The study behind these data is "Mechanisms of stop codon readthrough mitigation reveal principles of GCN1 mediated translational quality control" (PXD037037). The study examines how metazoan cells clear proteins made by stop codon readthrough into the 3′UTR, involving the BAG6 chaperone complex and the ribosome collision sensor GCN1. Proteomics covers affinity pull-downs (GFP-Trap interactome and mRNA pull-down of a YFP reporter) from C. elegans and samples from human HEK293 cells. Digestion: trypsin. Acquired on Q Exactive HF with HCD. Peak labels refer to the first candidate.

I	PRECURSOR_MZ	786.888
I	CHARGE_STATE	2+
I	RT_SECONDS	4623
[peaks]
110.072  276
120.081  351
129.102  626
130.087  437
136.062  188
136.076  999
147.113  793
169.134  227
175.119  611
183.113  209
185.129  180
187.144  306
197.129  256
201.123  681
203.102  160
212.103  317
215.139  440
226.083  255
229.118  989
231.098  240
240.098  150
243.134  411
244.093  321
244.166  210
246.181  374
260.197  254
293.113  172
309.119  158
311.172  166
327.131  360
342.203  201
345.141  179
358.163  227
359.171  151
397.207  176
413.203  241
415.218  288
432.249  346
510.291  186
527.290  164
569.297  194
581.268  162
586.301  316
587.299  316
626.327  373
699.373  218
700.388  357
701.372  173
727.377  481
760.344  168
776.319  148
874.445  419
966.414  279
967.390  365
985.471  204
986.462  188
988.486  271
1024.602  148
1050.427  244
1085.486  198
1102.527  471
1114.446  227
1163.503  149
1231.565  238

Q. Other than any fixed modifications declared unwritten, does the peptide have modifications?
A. No, none to report.

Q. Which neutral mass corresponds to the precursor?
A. 1571.761 Da, from (m/z − 1.00728) × 2.

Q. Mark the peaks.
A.
y1 +K	147.113
y2 +V	246.181
y4 +GE	432.249
y5 +H	569.297
y6 +G	626.327
y7 +T	727.377
y8 +F	874.445
y9 +N	988.486
y10 +N	1102.527
y11 +E	1231.565
b2 +ID	229.118
b3 +L	342.203
y1-H2O	129.102
y1-NH3	130.087
y4-NH3	415.218
b9-H2O	986.462
a2	201.123
internal DLE	358.163
immonium H	110.072
immonium F	120.081

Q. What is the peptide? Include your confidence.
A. IDLENNFTGHGEVK, probability 99%

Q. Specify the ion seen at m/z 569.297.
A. The ion at m/z 569.297 is y5, corresponding to the last 5 residues (HGEVK), charge 1+.